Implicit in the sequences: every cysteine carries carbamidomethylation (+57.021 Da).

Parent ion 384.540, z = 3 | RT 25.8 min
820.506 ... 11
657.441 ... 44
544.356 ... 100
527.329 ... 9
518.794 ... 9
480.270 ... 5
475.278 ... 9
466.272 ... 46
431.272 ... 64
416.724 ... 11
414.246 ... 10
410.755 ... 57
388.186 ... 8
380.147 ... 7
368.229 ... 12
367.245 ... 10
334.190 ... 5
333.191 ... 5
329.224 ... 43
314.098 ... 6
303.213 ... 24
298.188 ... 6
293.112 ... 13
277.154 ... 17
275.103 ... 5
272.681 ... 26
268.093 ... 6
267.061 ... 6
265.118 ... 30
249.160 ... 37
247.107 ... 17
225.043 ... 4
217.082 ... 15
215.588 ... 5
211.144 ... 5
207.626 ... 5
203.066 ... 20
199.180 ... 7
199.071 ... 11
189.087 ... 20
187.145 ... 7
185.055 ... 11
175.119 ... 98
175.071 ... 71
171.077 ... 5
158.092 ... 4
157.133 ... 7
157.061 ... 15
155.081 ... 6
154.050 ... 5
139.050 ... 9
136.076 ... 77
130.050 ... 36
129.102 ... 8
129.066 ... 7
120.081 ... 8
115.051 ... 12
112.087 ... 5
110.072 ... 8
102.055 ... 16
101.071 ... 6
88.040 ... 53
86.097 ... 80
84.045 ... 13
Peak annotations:
- 84.045: E-H2O immonium
- 86.097: L/I immonium
- 88.040: a1
- 101.071: Q immonium
- 102.055: E immonium
- 112.087: R-NH3 immonium
- 136.076: Y immonium
- 158.092: y1-NH3
- 175.071: a2
- 175.119: y1
- 185.055: b2-H2O
- 189.087: SE-CO internal
- 199.071: SE-H2O internal
- 203.066: b2
- 207.626: y3-NH3++
- 217.082: SE internal
- 249.160: YL-CO internal
- 265.118: EY-CO internal
- 272.681: y4++
- 275.103: EY-H2O internal
- 277.154: YL internal
- 293.112: EY internal
- 303.213: y2
- 314.098: b3-H2O
- 329.224: y5++
- 380.147: SEY internal
- 410.755: y6++
- 414.246: y3-NH3
- 431.272: y3
- 466.272: y7-H2O++
- 475.278: y7++
- 518.794: y8++
- 527.329: y4-NH3
- 544.356: y4
- 657.441: y5
- 820.506: y6
Peptide: DSEYLLQKR
Match confidence: 0.99
Could also be: n/a
Modifications: none
Elemental formula: C50H82N14O17
Backbone bonds with an ion: 8 of 8
Protein match: Small ribosomal subunit protein uS4 (rpsD, Q0RRP4)
Location: 50-58
Precursor neutral mass: 1150.598 Da

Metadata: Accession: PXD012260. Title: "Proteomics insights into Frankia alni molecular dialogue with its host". The analysed material came from Frankia alni ACN14a. Recorded for this sample: strain: ACN14a. The proteins had been digested by trypsin. The experiment used Q Exactive as its mass spectrometer.